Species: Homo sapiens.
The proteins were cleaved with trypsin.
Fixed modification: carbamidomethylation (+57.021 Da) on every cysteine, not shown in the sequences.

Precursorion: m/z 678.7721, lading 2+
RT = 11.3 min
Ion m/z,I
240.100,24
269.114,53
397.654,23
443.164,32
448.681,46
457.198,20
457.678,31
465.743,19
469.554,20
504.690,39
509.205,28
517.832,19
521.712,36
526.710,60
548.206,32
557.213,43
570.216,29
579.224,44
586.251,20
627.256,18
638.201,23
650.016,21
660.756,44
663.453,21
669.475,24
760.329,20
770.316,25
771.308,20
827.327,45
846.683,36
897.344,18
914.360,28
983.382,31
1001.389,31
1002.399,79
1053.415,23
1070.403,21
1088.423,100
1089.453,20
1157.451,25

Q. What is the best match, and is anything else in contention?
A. GEQHGSSSGSSSSY [confident, 99%]

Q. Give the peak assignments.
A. {"y2": 269.11, "b10-18^2": 448.68, "b10^2": 457.68, "b5": 509.21, "y11^2": 521.71, "b6-17": 579.22, "b8": 770.32, "b9": 827.33, "b10-17": 897.34, "b10": 914.36, "b11-18": 983.38, "b11": 1001.39, "b12-18": 1070.40, "b12": 1088.42, "b13-18": 1157.45}

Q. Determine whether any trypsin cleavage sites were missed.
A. None were missed.

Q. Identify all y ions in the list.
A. y2 and y11.

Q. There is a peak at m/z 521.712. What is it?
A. You are looking at y11^2 at m/z 521.712, which corresponds to the last 11 residues (HGSSSGSSSSY), charge 2+.

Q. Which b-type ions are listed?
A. b5, b8, b9, b10, b11 and b12.